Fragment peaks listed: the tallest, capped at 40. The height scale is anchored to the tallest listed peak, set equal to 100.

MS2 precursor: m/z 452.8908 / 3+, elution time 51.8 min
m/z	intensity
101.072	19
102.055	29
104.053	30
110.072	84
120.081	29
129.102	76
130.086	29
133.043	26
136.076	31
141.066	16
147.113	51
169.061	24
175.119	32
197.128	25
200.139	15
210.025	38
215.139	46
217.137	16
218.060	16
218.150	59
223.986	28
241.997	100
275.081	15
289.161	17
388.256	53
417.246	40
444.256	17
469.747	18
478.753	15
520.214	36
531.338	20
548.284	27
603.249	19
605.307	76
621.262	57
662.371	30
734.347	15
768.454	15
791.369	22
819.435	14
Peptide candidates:
* EGDVHTLGC[Carbamidomethyl]GIAK (99%)
Modified residues: carbamidomethylation on C9; Monoisotopic mass: 1355.6503 Da; Precursor error: +0.2 ppm; Backbone bonds with an ion: 7 of 12; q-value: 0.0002; Protein match: Integrin alpha-V (Itgav, P43406); Protein positions: 892-904; Protein's organism: Mus musculus; Neutral mass: 1355.651 Da; Residues the ladder does not order: E1-V4, T6-L7, G10-I11
Marked peaks:
- a1+, 102.055
- imm H, 110.072
- y1-H2O+, 129.102
- y1-NH3+, 130.086
- imm C(cam), 133.043
- y1+, 147.113
- b2-H2O+, 169.061
- internal TL-H2O, 197.128
- y2-H2O+, 200.139
- internal TL, 215.139
- internal GC[Carbamidomethyl], 218.060
- y2+, 218.150
- internal GC[Carbamidomethyl]G, 275.081
- y4+, 388.256
- y9-H2O++, 469.747
- y9++, 478.753
- b5-H2O+, 520.214
- y5+, 548.284
- y6+, 605.307
- b6-H2O+, 621.262
- b7-H2O+, 734.347
- b8-H2O+, 791.369
- y8+, 819.435

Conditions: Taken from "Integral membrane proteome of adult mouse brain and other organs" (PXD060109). In terms of species, the sample is from Mus musculus. The proteins underwent trypsin digestion.